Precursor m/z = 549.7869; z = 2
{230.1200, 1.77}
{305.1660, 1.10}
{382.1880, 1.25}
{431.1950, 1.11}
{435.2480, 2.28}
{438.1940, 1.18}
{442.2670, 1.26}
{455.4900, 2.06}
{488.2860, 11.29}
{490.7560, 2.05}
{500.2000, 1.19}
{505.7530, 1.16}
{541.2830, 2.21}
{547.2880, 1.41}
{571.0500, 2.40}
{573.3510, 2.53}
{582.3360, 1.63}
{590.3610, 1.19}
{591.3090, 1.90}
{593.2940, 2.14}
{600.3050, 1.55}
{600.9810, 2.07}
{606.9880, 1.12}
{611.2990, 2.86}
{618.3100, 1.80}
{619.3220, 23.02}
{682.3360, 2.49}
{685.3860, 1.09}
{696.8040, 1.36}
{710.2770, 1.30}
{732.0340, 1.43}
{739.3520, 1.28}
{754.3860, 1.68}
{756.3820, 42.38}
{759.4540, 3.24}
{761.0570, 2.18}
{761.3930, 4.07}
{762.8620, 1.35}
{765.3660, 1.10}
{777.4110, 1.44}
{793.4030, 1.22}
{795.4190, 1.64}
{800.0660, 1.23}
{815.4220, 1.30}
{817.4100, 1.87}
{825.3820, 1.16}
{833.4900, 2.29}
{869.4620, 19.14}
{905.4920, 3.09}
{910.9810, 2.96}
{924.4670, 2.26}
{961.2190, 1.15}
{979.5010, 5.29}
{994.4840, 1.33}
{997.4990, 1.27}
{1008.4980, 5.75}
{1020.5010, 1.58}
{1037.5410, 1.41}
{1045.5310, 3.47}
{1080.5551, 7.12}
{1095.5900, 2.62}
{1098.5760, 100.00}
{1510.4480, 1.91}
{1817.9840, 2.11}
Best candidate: TQLHMALER, probability 0.99
Chemical formula: C46H79N15O14S
Theoretical neutral mass: 1097.5652 Da
Error: -5.4 ppm
Bonds covered: 7 of 8
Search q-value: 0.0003
Protein match: Coiled-coil domain-containing protein 106 (CCDC106, Q9BWC9)
Organism: Homo sapiens
Observed mass: 1097.559 Da
Residues the ladder does not order: T1-Q2
Assignments: 488.2860 y4, 490.7560 y8-17^2, 541.2830 prec-17^2, 593.2940 b5-18, 611.2990 b5, 619.3220 y5, 682.3360 b6, 739.3520 y6-17, 756.3820 y6, 777.4110 b7-18, 795.4190 b7, 869.4620 y7, 924.4670 b8, 979.5010 y8-18, 1098.5760 prec

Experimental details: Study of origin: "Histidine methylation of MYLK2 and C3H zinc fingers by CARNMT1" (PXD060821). Species listed for the study: Caenorhabditis elegans and Homo sapiens. The study characterises CARNMT1 as a protein histidine methyltransferase and identifies its cellular substrates. Extracts, subcellular fractions and GFP-Trap purified RNF113A-GFP from wild-type and CARNMT1 knockout HEK293-derived Flp-In T-REx cells were analysed by protein mass spectrometry to find histidine methylation present in wild type but missing in knockout cells. Conditions of this sample: strain: Flp-In T-REx 293 (HEK293-derived). The proteins had been digested by trypsin. The mass spectrometer was timsTOF Pro.